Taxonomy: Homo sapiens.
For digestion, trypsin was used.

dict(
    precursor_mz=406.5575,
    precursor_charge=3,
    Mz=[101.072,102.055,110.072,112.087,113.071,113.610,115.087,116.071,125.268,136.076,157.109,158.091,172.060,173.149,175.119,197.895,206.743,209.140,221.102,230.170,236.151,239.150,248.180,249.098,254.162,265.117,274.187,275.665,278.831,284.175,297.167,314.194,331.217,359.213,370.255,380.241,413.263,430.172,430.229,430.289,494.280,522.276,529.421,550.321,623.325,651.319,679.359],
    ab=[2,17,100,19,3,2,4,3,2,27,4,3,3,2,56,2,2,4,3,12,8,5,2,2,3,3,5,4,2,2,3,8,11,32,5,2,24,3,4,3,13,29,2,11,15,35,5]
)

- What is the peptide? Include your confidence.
  1. (+229.16)-EYEHVRR (high, 98%)

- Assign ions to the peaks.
  imm E 102.055, imm H 110.072, imm R-NH3 112.087, imm Y 136.076, y1-H2O 157.109, y1-NH3 158.091, y1 175.119, cleaved tag 230.170, y4-NH3++ 275.665, y4++ 284.175, y2-NH3 314.194, y2 331.217, b1 359.213, y3-NH3 413.263, internal YEH 430.172, y6++ 430.229, y3 430.289, a2 494.280, b2 522.276, y4-NH3 550.321, a3 623.325, b3 651.319, y5-NH3 679.359